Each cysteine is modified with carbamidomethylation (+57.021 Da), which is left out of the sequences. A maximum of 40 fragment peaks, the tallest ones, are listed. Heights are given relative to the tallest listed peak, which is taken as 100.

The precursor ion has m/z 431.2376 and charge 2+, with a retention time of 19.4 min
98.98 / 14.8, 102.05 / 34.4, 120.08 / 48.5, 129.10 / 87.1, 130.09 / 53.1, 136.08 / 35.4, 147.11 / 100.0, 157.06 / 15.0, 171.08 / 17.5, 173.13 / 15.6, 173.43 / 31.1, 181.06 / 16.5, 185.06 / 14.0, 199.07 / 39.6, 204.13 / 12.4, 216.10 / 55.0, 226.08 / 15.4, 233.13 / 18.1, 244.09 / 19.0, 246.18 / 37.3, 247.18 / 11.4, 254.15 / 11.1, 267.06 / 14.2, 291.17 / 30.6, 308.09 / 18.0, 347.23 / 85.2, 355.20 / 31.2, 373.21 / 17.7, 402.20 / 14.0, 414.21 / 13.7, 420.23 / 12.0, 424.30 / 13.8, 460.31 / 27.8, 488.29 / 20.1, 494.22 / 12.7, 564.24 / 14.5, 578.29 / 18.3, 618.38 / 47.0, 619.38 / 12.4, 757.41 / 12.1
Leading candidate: NEGTITVK
Conf.: 99%
Close rivals: none in contention
Mods: none
Elemental formula: C36H64N10O14
Calculated mass: 860.4603 Da
Error: +0.3 ppm
Bonds covered: 5 of 7
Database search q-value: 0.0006
Protein match: Fusobacterium outer membrane protein family (HMPREF0397_1154, D5RD69)
Protein's organism: Fusobacterium nucleatum
Order not fixed by the main ion series: N1-E2, G3-T4
Peaks accounted for: 102.05 is imm(E), 129.10 is y1-H2O, 130.09 is y1-NH3, 147.11 is y1, 216.10 is a2, 226.08 is b2-H2O, 244.09 is b2, 246.18 is y2, 347.23 is y3, 373.21 is int. GTIT, 460.31 is y4, 618.38 is y6

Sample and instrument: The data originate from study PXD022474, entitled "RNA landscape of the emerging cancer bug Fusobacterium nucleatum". Sample from Fusobacterium nucleatum subsp. nucleatum ATCC 23726. Conditions of this sample: strain: ATCC 23726. Proteins were subjected to digestion with trypsin. The mass spectrometer used was Orbitrap Fusion, with HCD as the fragmentation method.